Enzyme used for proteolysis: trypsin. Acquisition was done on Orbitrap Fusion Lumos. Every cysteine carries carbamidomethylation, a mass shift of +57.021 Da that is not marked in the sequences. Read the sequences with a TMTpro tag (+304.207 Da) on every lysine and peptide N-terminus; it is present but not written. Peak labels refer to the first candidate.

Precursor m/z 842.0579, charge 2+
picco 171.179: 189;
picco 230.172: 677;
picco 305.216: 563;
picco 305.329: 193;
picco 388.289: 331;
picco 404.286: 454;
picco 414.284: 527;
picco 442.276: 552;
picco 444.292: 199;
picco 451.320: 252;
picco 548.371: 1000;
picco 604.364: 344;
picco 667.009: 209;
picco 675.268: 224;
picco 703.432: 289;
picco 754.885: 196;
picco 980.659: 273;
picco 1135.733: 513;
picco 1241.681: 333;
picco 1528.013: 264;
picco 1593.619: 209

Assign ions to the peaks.
451.320 is y1, 548.371 is y2, 404.286 is b1, 604.364 is b3, 703.432 is b4, 1135.733 is b5, 305.216 is whole tag

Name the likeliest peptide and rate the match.
VAEVKPK, 0.98

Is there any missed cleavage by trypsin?
None.

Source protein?
Disheveled-associated activator of morphogenesis 1 (Daam1, Q8BPM0), residues 786 to 792.

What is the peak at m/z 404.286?
That peak, m/z 404.286, is b1: the first residue (V), charge 1+.